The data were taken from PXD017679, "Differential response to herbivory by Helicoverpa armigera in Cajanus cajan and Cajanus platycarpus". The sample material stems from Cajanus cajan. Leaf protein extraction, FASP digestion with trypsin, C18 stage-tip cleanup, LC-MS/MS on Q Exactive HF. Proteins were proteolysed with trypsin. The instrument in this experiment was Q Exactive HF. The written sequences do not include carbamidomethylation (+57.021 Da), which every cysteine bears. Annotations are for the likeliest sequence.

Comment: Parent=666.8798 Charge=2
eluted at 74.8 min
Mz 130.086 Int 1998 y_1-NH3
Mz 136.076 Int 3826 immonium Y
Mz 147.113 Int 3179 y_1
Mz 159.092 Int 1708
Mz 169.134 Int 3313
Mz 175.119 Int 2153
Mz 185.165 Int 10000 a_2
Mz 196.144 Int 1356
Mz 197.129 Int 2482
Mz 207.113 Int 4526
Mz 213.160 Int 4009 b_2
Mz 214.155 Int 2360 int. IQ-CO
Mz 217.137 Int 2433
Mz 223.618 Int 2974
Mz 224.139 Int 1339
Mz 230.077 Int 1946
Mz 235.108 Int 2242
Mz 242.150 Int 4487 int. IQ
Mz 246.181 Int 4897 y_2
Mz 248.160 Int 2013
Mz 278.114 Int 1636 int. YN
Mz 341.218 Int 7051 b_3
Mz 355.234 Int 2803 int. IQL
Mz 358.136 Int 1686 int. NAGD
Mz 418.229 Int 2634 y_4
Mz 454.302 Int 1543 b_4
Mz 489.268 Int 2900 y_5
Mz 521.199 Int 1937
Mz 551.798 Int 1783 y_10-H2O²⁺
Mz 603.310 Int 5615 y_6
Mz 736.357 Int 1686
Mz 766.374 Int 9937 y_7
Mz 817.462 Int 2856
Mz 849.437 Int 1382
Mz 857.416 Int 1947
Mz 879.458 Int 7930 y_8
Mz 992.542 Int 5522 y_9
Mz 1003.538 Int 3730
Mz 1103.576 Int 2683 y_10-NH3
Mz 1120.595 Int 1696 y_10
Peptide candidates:
* VIQLLYNAGDVK (0.99)
Formula: C61H101N15O18
Monoisotopic mass: 1331.7449 Da
Matched intensity: 68%
Species: Cajanus cajan
Observed mass: 1331.745 Da
Stretches of unproven order: V1-I2, G9-D10